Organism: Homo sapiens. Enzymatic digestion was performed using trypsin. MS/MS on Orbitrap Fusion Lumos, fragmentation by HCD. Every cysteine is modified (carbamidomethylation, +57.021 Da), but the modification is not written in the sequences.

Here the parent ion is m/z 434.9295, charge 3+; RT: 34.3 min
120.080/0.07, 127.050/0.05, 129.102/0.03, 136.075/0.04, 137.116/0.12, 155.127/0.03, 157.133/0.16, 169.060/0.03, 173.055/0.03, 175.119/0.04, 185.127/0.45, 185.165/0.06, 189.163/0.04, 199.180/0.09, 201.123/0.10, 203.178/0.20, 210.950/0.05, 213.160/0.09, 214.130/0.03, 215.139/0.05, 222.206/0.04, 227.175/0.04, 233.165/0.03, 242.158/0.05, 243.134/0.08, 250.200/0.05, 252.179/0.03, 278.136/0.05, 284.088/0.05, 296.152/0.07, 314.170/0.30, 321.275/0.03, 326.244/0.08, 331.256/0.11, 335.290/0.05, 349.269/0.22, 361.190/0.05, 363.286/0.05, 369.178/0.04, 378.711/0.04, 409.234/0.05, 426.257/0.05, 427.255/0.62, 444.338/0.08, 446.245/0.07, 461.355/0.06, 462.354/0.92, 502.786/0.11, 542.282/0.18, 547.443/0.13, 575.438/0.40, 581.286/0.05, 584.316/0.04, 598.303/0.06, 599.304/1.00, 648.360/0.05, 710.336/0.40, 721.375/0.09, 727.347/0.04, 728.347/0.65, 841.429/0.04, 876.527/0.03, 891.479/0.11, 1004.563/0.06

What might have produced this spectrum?
K[Label:13C(6)15N(2)]LVIIEGDLER[Label:13C(6)15N(4)] - very strong, 99%

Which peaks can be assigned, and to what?
173.055: internal GD; 185.127: y1+; 185.165: internal LV-CO; 199.180: internal II-CO; 213.160: internal LV; 214.130: y3++; 215.139: internal IE-CO; 222.206: a2+; 227.175: internal II; 243.134: internal IE; 250.200: b2+; 314.170: y2+; 321.275: a3+; 326.244: internal LVI; 331.256: b3-H2O+; 349.269: b3+; 427.255: y3+; 444.338: b4-H2O+; 462.354: b4+; 542.282: y4+; 547.443: a5+; 575.438: b5+; 599.304: y5+; 710.336: y6-H2O+; 728.347: y6+; 841.429: y7+; 876.527: b8+

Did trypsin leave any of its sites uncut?
None.

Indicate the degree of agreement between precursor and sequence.
The mass error is -0.5 ppm, as the calculated m/z is 434.9297.